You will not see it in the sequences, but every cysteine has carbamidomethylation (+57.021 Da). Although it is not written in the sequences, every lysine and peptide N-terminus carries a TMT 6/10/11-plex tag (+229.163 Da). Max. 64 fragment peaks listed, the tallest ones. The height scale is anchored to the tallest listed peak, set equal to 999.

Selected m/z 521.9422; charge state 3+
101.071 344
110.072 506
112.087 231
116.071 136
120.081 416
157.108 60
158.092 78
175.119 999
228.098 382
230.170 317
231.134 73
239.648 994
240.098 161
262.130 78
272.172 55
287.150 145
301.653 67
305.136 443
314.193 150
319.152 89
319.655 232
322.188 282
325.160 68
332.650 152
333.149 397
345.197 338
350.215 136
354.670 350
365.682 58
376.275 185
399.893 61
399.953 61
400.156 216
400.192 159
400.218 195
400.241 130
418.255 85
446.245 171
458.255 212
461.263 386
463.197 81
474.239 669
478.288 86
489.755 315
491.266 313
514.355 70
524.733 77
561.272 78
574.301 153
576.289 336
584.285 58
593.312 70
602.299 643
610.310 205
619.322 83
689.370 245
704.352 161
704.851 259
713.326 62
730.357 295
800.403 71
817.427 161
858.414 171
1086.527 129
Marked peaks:
ion	m/z
y1 +R	175.119
y3 +FR	478.288
y3(2+)	239.648
y4 +D	593.312
y9(2+)	610.310
b1 +D	345.197
b2 +E	474.239
b3 +Q	602.299
b4 +Q	730.357
b5 +Q	858.414
b7 +LD	1086.527
y1-18	157.108
y1-17	158.092
y2-17	314.193
y3-17	461.263
y3-17(2+)	231.134
y4-17	576.289
y5-17	689.370
y6-17	817.427
b3-18	584.285
b4-17	713.326
a2	446.245
a3	574.301
imm Q	101.071
imm R-17	112.087
imm F	120.081
whole tag	230.170
Putative peptide: DEQQQLDFRR (very high)
Mods: only the fixed ones | Chemical formula: C63[13C]4H107N20[15N]O22 | Calculated mass: 1562.8004 Da | Precursor mass error: +2.8 ppm | Cleavages seen: 8 of 9 | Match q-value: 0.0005 | Observed mass: 1562.805 Da | Residues whose order the peaks leave open: F8-R9

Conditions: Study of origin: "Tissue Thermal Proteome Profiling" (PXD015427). Source species: Rattus norvegicus. Digestion was done with trypsin. Tandem mass spectra were obtained on Q Exactive by means of HCD fragmentation.